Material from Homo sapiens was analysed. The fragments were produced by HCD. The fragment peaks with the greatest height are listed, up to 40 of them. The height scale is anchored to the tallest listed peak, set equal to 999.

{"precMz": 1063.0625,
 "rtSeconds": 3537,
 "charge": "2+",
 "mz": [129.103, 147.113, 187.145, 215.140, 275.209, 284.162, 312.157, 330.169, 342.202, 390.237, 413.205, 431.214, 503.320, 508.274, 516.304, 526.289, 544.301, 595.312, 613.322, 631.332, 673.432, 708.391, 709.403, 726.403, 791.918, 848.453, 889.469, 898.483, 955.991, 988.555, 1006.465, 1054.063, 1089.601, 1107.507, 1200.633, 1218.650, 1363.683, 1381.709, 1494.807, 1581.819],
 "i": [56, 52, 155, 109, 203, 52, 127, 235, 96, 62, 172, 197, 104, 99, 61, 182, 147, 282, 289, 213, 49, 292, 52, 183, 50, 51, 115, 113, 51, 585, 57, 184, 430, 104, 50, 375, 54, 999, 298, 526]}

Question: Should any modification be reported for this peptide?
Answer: No, there is none to report.

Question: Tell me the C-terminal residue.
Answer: Lysine [K].

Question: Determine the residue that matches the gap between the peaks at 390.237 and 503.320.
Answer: The difference is 113.083, which corresponds to leucine or isoleucine (L/I), residue mass 113.084.

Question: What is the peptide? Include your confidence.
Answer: TLDTLSIYETPSMGLLDKK (confidence 99%)

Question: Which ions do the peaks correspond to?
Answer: y1-H2O 129.103; y1 147.113; a2 187.145; b2 215.140; y2 275.209; b3-H2O 312.157; b3 330.169; int(LLD) 342.202; y3 390.237; b4-H2O 413.205; b4 431.214; y4 503.320; a5 516.304; b5-H2O 526.289; b5 544.301; b6-H2O 613.322; b6 631.332; y6 673.432; b7-H2O 726.403; b8-H2O 889.469; y16++ 898.483; y17++ 955.991; y9 988.555; p-H2O++ 1054.063; y10 1089.601; y11-H2O 1200.633; y11 1218.650; y12 1381.709; y13 1494.807; y14 1581.819

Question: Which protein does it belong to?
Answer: Eukaryotic translation initiation factor 3 subunit B (EIF3B, P55884), residues 442 to 460.

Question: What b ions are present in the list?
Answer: b2, b3, b4, b5 and b6.

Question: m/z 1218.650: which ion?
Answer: At m/z 1218.650: y11, corresponding to the last 11 residues (ETPSMGLLDKK), charge 1+.